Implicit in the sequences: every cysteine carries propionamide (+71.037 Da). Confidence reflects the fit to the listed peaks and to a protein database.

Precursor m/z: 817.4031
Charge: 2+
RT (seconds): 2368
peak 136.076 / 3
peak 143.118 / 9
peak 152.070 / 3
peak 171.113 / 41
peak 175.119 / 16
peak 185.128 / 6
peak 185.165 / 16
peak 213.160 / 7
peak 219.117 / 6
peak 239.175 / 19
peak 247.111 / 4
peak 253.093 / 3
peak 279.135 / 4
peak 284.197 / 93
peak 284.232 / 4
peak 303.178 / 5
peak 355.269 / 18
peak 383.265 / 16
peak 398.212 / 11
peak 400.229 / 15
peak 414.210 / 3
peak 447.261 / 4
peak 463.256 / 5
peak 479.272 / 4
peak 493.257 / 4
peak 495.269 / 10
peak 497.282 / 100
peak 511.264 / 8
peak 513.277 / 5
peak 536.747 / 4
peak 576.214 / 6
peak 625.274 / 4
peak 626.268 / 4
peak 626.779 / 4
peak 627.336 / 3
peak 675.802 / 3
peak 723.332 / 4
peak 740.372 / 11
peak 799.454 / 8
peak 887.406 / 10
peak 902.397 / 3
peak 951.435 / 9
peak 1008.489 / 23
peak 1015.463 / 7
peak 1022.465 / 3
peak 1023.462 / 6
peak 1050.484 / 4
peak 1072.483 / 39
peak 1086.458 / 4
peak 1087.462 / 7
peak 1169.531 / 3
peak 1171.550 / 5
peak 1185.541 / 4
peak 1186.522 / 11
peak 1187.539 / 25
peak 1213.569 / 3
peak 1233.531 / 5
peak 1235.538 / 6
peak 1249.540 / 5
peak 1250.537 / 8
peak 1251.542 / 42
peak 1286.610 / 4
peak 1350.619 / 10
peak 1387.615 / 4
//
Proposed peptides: {"VALVYGQM(diox)NEPPGAR": "85%"}
Modified residues: dioxidation on M8
Explained intensity: 60%
What each peak is: {"497.282": "y5+", "284.197": "b3+", "1251.542": "y11+", "171.113": "b2+", "1008.489": "b9+", "355.269": "a4+", "383.265": "b4+", "175.119": "y1+", "185.165": "internal LV-CO", "400.229": "y4+", "740.372": "y7+", "1350.619": "y12+", "143.118": "a2+", "213.160": "internal LV", "185.128": "internal AL", "1233.531": "y11-H2O+", "303.178": "y3+", "447.261": "internal ALVY", "723.332": "y7-NH3+", "626.268": "y11++", "136.076": "Imm-Y", "675.802": "y12++"}

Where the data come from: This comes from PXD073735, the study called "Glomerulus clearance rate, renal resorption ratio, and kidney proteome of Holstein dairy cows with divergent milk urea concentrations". Biological source: Bos taurus. Sample conditions: strain: German Holstein; material: kidney cortex and medulla; medium: total mixed ration, 15% crude protein. Protease used: trypsin. Which instrument? Q Exactive HF.